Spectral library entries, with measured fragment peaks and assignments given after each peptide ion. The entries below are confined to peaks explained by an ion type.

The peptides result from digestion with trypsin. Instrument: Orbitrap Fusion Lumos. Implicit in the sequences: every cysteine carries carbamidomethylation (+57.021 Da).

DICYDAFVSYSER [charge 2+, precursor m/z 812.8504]
* 133.043, 86 "imm(C(cam))"
* 136.075, 37 "imm(Y)"
* 175.118, 32 "y1"
* 201.123, 92 "a2"
* 229.118, 31 "b2"
* 389.148, 29 "b3"
* 391.190, 17 "y3"
* 439.128, 48 "int. CYD"
* 510.166, 10 "int. CYDA"
* 554.256, 15 "y4"
* 641.287, 95 "y5"
* 740.355, 100 "y6"
* 887.427, 70 "y7"
* 958.467, 78 "y8"
* 1073.493, 94 "y9"
* 1236.551, 96 "y10"
* 1396.574, 46 "y11"
ID confidence: 99%

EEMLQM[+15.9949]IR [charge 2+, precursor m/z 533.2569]
* 102.055, 9 "a1"
* 104.053, 34 "imm(M)"
* 175.119, 30 "y1"
* 231.097, 33 "a2"
* 241.081, 18 "b2-H2O"
* 259.092, 36 "b2"
* 288.202, 23 "y2"
* 371.239, 13 "y3-CH4SO"
* 372.122, 22 "b3-H2O"
* 435.240, 31 "y3"
* 499.300, 51 "y4-CH4SO"
* 546.274, 9 "y4-NH3"
* 563.296, 100 "y4"
* 612.381, 51 "y5-CH4SO"
* 676.381, 58 "y5"
* 743.422, 57 "y6-CH4SO"
* 807.422, 41 "y6"
ID confidence: 99%

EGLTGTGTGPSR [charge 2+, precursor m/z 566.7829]
* 159.076, 11 "a2"
* 169.061, 18 "b2-H2O"
* 175.118, 18 "y1"
* 187.071, 29 "b2"
* 300.153, 8 "b3"
* 383.191, 20 "b4-H2O"
* 408.200, 11 "y9-H2O^2"
* 416.228, 21 "y4"
* 493.248, 11 "y11-H2O^2"
* 517.268, 11 "y5"
* 574.292, 41 "y6"
* 675.343, 32 "y7"
* 732.363, 98 "y8"
* 815.395, 15 "y9-H2O"
* 833.410, 100 "y9"
ID confidence: 99%

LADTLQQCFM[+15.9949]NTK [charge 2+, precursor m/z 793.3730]
* 101.070, 41 "imm(Q)"
* 129.102, 22 "y1-H2O"
* 147.113, 20 "y1"
* 157.133, 80 "a2"
* 185.128, 100 "b2"
* 217.082, 76 "int. DT"
* 242.151, 25 "int. LQ"
* 248.160, 36 "y2"
* 300.155, 81 "b3"
* 362.203, 63 "y3"
* 383.191, 93 "b4-H2O"
* 401.202, 56 "b4"
* 509.238, 42 "y4"
* 752.340, 39 "y6-CH4SO"
* 816.344, 56 "y6"
* 880.395, 32 "y7-CH4SO"
* 927.373, 72 "y7-NH3"
* 944.394, 66 "y7"
* 1055.428, 38 "y8-NH3"
* 1072.454, 77 "y8"
* 1121.545, 35 "y9-CH4SO"
ID confidence: 99%